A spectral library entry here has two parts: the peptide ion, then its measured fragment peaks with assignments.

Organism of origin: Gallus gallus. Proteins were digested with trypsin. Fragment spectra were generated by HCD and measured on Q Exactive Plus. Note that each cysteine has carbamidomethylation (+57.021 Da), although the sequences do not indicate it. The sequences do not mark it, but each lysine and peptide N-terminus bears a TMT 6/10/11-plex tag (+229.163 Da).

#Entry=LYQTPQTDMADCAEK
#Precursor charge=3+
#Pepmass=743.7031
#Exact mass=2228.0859
         m/z      rel_int          Ion
     104.053          8.6       imm. M
     110.071          8.8
     115.086          8.3
     133.043          9.7  imm. C(cam)
     136.075          8.4       imm. Y
     175.119         14.8
     226.118         27.3      int(PQ)
     230.170         43.9   intact tag
     248.180         17.5
     276.065          6.4      int(DC)
     327.165          6.6     int(QTP)
     343.254         11.3           b1
     359.210          7.3
     376.275         54.9           y1
     407.739          6.8
     424.181          7.8
     442.194         22.1    int(PQTD)
     471.766          8.3
     487.306          6.3       y2-H2O
     489.360         31.0
     505.320         38.6           y2
     523.346          7.0
     576.353         31.1           y3
     579.798          7.8
     582.317          6.5
     634.373         40.0           b3
     644.368          6.8
     680.355         18.4
     691.396          9.0
     707.427         10.2           a4
     710.927          7.7
     711.432         35.4
     711.911          8.7
     735.421        100.0           b4
     736.392         32.1           y4
     851.408         32.1           y5
     922.449         22.8           y6
     960.527         11.9           b6
    1053.481         11.7           y7
    1176.600         16.1           b8
END
ID confidence: 99%

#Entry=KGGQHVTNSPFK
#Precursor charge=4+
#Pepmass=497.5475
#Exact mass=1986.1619
         m/z      rel_int          Ion
     110.071         15.3       imm. H
     120.081         10.8       imm. F
     165.102          3.7
     175.119          4.4
     230.170          9.6   intact tag
     276.134          3.3
     310.701          5.4         y3++
     313.536         10.9
     322.867          6.9        b5+++
     376.275         18.7           y1
     383.569          5.9
     389.571          3.7        b7+++
     401.271          7.5
     415.268         21.4         b4++
     421.916          2.2
     423.246          6.7
     427.588          2.4        b8+++
     428.765          2.3
     450.593          2.5
     465.270          7.6
     465.773        100.0
     469.299          2.5
     469.800         22.9
     474.290          2.4
     483.296          3.6
     483.797         35.0         b5++
     490.259          3.0
     491.302          4.7
     519.332          3.0
     523.344         14.0           y2
     533.331          5.9         b6++
     545.333          4.3
     620.396         17.6           y3
     628.368          3.0
     640.875          3.8         b8++
     707.429          3.9           y4
     718.425          5.9
     772.409          2.8
     773.413          4.7
     829.538          2.2
END
ID confidence: 99%

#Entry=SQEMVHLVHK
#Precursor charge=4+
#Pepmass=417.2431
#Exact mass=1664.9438
         m/z      rel_int          Ion
     102.055         26.5       imm. E
     104.053         34.8       imm. M
     110.071        100.0       imm. H
     166.061          9.2
     203.121          4.5
     209.139          8.6   int(VH-CO)
     220.108          6.5
     223.155         26.9   int(HL-CO)
     230.170         35.0   intact tag
     237.134         22.9      int(VH)
     251.150         32.2      int(HL)
     257.171         31.8         y2++
     288.185         13.4        y5+++
     289.207          4.2           a1
     306.705          6.6         y3++
     317.201         23.7           b1
     332.207         16.9
     334.228         24.2
     350.218         26.9     int(VHL)
     363.247          8.9         y4++
     368.174         12.0     int(MVH)
     376.275         66.5           y1
     378.212          4.0
     431.776         31.0         y5++
     445.260         44.9           b2
     462.723          6.1     b6-NH3++
     471.238         12.8         b6++
     481.314          8.3         y6++
     513.334         56.3           y2
     529.282          4.2
     546.308         18.6           a3
     546.830          4.7         y7++
     557.279         10.8       b3-NH3
     574.303         54.5           b3
     612.402         46.8           y3
     677.347          4.3           a4
     688.313          4.9       b4-NH3
     705.339         18.8           b4
     725.484         18.9           y4
     804.411         11.3           b5
END
ID confidence: 99%

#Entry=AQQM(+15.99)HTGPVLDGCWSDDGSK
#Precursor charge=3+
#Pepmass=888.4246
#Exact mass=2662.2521
         m/z      rel_int          Ion
     110.071         30.5       imm. H
     169.133         21.2
     230.170         38.0   intact tag
     375.215         16.8
     376.275         27.6           y1
     407.215         18.5
     421.212         15.4         b5++
     429.265         15.1           b2
     439.738         22.7
     459.242         23.9
     463.306         16.7           y2
     468.246         20.5
     471.736         23.0         b6++
     491.241         20.1     b7-H2O++
     500.248         18.9         b7++
     516.775         25.4
     520.329        100.0           y3
     543.304         16.8
     548.772         16.1         b8++
     552.311         49.8
     557.321         35.1           b3
     566.308         39.7
     584.310         43.4
     598.307         36.1         b9++
     635.355         47.4           y4
     640.359         26.4     b4-CH4SO
     680.364         39.8
     704.359         21.7           b4
     712.361         21.2        b11++
     750.381         38.7           y5
     775.389         17.0
     777.418         26.5     b5-CH4SO
     837.414         82.9           y6
     841.415         23.9           b5
     861.419         16.6
     871.473         19.6
    1023.492         39.3           y7
    1240.545         41.2           y9
    1355.571         32.9          y10
    1468.653         16.7          y11
END
ID confidence: 99%

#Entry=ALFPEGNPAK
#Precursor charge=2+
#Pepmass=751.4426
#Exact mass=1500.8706
         m/z      rel_int          Ion
     104.615          4.4
     110.071         14.0
     136.075          6.2
     175.155          5.6
     188.160          7.0
     230.170         74.2   intact tag
     248.180          8.8
     273.212         19.7           a1
     301.207         64.7           b1
     376.275         37.0           y1
     386.295         18.9           a2
     398.167          6.7    int(PEGN)
     414.290         91.8           b2
     447.313          4.9           y2
     471.267          4.7         y7++
     504.331          5.9
     533.363         24.0           a3
     544.364         71.4           y3
     561.358         80.2           b3
     601.386         23.1
     658.409         10.5           b4
     715.429         25.6           y5
     742.436          5.5 precursor-H2O++
     742.928          9.2 precursor-NH3++
     784.401          4.7
     787.451         12.5           b5
     844.474         13.5           b6
     923.510          4.6       y7-H2O
     930.517          5.9           a7
     940.521          4.4
     941.523        100.0           y7
     953.391          6.0
     958.517         22.8           b7
    1088.590         26.1           y8
    1126.604          4.9           b9
    1201.676         13.2           y9
    1272.711          9.5
    1343.742         17.0
    1344.747         29.4
    1346.757         17.1
END
ID confidence: 99%

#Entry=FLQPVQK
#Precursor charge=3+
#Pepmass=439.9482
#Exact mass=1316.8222
         m/z      rel_int          Ion
     101.071         22.5       imm. Q
     120.081          6.9       imm. F
     136.075          4.7
     169.133         42.7   int(PV-CO)
     176.159          2.8
     197.129          5.9      int(PV)
     230.170         44.8   intact tag
     231.667          5.0
     243.666          7.8
     244.157          6.4     y2-NH3++
     245.665          3.3
     248.180          4.0
     302.149          3.2
     309.693          5.2
     332.193          2.3
     343.254          3.6
     349.243         10.9           a1
     350.729          3.0         y4++
     359.211          3.2
     375.270          2.6
     376.234          3.2
     376.275         41.6           y1
     377.238         55.3           b1
     433.296          3.7
     462.327          6.8           a2
     473.326          5.1
     486.321          9.5       y2-H2O
     487.306         29.2       y2-NH3
     489.324          4.5
     490.322         70.5           b2
     503.330          3.7
     504.333        100.0           y2
     506.275          6.4
     507.348         34.2
     590.386         14.2           a3
     601.351          6.4       b3-NH3
     603.405         11.1           y3
     617.377          5.8
     618.380         96.5           b3
     700.452         13.1           y4
END
ID confidence: 99%